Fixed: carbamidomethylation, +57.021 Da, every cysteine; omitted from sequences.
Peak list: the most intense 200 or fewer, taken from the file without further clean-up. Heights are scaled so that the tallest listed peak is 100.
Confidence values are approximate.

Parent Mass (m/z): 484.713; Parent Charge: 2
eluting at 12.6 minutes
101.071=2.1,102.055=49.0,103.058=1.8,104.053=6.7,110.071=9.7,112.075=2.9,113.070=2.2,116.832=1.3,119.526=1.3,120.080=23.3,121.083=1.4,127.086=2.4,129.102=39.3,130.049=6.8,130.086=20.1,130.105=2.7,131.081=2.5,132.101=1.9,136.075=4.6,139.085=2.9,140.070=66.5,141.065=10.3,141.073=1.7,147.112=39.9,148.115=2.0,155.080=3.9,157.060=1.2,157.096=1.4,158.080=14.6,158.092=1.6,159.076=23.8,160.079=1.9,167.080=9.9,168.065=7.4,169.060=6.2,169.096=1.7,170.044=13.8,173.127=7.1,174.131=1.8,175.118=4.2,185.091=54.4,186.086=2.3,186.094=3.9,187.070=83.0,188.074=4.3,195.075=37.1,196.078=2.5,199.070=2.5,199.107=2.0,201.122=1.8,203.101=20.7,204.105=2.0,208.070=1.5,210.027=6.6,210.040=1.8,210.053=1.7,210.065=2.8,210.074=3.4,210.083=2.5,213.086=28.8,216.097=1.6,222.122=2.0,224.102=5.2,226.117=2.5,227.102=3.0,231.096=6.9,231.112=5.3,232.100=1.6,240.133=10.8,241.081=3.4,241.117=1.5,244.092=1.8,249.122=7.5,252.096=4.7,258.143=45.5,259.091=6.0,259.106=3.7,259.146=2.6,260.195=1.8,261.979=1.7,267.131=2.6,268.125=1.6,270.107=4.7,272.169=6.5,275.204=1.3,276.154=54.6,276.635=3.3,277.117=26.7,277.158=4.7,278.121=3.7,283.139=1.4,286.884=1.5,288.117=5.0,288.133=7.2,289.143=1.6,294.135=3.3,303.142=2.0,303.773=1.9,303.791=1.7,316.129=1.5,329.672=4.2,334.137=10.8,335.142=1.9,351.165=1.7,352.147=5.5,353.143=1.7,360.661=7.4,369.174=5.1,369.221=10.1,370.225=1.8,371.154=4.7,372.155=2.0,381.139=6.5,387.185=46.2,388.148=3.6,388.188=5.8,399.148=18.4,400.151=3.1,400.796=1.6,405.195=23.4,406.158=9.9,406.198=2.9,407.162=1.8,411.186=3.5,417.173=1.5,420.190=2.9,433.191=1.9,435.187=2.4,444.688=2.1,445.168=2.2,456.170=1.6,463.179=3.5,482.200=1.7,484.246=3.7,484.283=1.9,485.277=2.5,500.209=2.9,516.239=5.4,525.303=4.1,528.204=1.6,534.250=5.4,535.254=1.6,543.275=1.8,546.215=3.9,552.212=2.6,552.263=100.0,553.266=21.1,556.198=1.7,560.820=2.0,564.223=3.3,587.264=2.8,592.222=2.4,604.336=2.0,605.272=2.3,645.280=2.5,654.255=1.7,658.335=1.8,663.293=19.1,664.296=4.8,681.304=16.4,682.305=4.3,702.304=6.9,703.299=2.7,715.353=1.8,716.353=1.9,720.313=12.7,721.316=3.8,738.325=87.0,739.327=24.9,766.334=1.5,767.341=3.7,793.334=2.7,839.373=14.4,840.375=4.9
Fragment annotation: 147.112 is y1 +K | 276.154 is y2 +E | 405.195 is y3 +E | 552.263 is y4 +F | 276.635 is y4++ | 681.304 is y5 +E | 738.325 is y6 +G | 839.373 is y7 +T | 420.190 is y7++ | 231.096 is b2 +ET | 288.117 is b3 +G | 564.223 is b5 +EF | 129.102 is y1-H2O | 130.086 is y1-NH3 | 258.143 is y2-H2O | 387.185 is y3-H2O | 534.250 is y4-H2O | 268.125 is y4-NH3++ | 663.293 is y5-H2O | 720.313 is y6-H2O | 360.661 is y6-H2O++ | 411.186 is y7-H2O++ | 213.086 is b2-H2O | 270.107 is b3-H2O | 399.148 is b4-H2O | 546.215 is b5-H2O | 102.055 is a1 | 203.101 is a2 | 131.081 is internal-TG-CO | 141.065 is internal-TG-H2O | 159.076 is internal-TG | 169.060 is internal-GE-H2O | 187.070 is internal-GE | 241.081 is internal-EE-H2O | 249.122 is internal-EF-CO | 259.091 is internal-EE | 259.106 is internal-EF-H2O | 277.117 is internal-EF | 316.129 is internal-GEF-H2O | 334.137 is internal-GEF | 388.148 is internal-EFE-H2O | 406.158 is internal-EFE | 435.187 is internal-TGEF | 463.179 is internal-GEFE | 120.080 is imm F | 103.058 is a1 M+1 | 121.083 is imm F M+1 | 130.105 is y1-H2O M+1 | 148.115 is y1 M+1 | 160.079 is internal-TG M+1 | 188.074 is internal-GE M+1 | 204.105 is a2 M+1 | 232.100 is b2 M+1 | 259.146 is y2-H2O M+1 | 277.158 is y2 M+1 | 278.121 is internal-EF M+1 | 335.142 is internal-GEF M+1 | 388.188 is y3-H2O M+1 | 400.151 is b4-H2O M+1 | 406.198 is y3 M+1 | 407.162 is internal-EFE M+1 | 535.254 is y4-H2O M+1 | 553.266 is y4 M+1 | 664.296 is y5-H2O M+1 | 682.305 is y5 M+1 | 721.316 is y6-H2O M+1 | 739.327 is y6 M+1 | 840.375 is y7 M+1
Rank 1: ETGEFEEK
How sure: 99%
Runners-up: none
Elemental formula: C41H61N9O18
Bonds covered: 7 of 7
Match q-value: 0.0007
Source protein: Equistatin (LOC116298417, A0A6P8I4D9)
Protein positions: 42-49
Neutral mass: 967.411 Da
Residues the ladder does not order: none

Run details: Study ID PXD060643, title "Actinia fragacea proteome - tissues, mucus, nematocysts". Origin (species): Actinia fragacea. Sample details: extract: SDT buffer protein extract, trypsin digest. Peptides were generated by digestion with trypsin. Spectra were acquired by HCD fragmentation; the instrument was Q Exactive HF.